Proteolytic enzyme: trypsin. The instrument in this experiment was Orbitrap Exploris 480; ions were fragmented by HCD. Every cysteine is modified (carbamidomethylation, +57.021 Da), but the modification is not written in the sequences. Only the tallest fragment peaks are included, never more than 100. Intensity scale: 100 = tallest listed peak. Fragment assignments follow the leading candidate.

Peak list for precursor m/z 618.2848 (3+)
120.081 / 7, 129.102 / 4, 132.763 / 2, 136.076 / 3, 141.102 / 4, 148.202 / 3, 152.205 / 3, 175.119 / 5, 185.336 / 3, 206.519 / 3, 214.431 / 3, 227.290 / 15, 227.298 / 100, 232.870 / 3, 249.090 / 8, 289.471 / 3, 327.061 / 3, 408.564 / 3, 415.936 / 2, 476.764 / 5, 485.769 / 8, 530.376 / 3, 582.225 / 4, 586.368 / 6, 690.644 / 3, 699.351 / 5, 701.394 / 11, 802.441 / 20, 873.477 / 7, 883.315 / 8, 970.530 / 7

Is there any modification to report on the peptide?
Yes (oxidation on M1).

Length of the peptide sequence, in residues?
Length: 17 residues.

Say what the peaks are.
802.441: y7, 701.394: y6, 883.315: b8, 249.090: b2, 485.769: y9++, 970.530: y9, 873.477: y8, 120.081: imm. F, 586.368: y5, 476.764: y9-H2O++, 175.119: y1, 582.225: b5

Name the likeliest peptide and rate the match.
1. M[Oxidation]TAFDADDPATDNALLR, probability 99%